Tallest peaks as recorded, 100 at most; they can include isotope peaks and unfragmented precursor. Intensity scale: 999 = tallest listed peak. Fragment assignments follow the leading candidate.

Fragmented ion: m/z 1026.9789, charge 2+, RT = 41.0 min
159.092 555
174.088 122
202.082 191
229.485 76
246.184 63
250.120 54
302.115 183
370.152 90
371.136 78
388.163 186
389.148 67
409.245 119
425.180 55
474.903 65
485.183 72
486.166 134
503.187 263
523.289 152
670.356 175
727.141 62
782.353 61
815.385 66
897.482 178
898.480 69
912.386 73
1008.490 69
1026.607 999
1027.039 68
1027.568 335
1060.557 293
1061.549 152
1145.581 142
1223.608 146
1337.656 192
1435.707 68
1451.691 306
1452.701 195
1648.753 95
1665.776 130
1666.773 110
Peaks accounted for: 159.092: imm W | 174.088: a2 | 202.082: b2 | 246.184: y2 | 302.115: int(WD) | 370.152: b3-H2O | 371.136: b3-NH3 | 388.163: b3 | 389.148: int(SWD) | 409.245: y3 | 425.180: int(FNY) | 485.183: b4-H2O | 486.166: b4-NH3 | 503.187: b4 | 523.289: y4 | 670.356: y5 | 897.482: y7 | 898.480: y7 isotope | 1060.557: y8 | 1223.608: y9 | 1337.656: y10 | 1451.691: y11 | 1452.701: y11 isotope | 1648.753: y13-NH3 | 1665.776: y13 | 1666.773: y13 isotope
Sequence: NSWDVNNYYNIFNYVK - 99%
Modifications: none
Theoretical neutral mass: 2051.9377 Da
Bond coverage: 12 of 15
Order not shown by the fragments: N1-S2, N10-I11, V15-K16

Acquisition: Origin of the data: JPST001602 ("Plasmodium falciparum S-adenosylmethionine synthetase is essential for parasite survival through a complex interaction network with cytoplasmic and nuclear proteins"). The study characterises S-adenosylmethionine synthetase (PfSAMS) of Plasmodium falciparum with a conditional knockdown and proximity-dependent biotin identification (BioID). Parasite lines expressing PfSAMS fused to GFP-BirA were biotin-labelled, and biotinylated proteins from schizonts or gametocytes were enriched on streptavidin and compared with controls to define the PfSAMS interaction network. Conditions of this sample: organism: Plasmodium falciparum; strain: NF54; extract: streptavidin pull-down of biotinylated proteins; method: nanoLC-MS/MS Orbitrap Exploris 480 DDA positive mode. Proteins were proteolysed with trypsin. Fragmentation was carried out by HCD.